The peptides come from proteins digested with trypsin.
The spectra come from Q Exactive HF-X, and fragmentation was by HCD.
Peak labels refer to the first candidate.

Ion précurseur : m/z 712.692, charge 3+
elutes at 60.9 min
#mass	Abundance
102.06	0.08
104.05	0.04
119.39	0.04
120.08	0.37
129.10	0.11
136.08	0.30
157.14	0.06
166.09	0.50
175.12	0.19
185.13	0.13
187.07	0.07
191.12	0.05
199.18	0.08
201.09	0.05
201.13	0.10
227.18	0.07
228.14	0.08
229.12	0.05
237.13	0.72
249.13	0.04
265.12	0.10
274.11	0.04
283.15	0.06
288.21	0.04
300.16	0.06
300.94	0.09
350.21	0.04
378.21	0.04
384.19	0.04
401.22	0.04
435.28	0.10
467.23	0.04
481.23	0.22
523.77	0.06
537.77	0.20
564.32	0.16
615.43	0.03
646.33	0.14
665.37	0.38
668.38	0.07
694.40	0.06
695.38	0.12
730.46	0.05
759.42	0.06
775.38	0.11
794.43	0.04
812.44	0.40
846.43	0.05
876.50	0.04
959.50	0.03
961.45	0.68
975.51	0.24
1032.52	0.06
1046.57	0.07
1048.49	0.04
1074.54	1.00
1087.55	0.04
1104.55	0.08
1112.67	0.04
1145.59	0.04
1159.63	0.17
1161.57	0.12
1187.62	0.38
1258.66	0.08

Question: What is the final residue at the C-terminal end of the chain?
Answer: Arginine, symbol R.

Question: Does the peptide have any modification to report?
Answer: The answer is no.

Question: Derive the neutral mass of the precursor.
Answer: (m/z − 1.00728) × 3 = 2135.054 Da.

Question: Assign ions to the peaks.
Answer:
102.06,imm(E)
104.05,imm(M)
120.08,imm(F)
136.08,imm(Y)
175.12,y1
187.07,DA internal
201.09,AE internal
201.13,IS internal
249.13,FT internal
274.11,ESG internal
288.21,y2
435.28,y3
564.32,y4
646.33,b6
665.37,y5
759.42,b7
794.43,y6-18
812.44,y6
975.51,y7
1032.52,b10
1104.55,y8
1161.57,b11

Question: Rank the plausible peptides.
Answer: LKESGMISDAEYFTEFLR (confidence 99%)

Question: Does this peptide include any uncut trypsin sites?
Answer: The sequence shows 1: after K2.

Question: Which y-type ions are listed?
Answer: y1, y2, y3, y4, y5, y6, y7 and y8.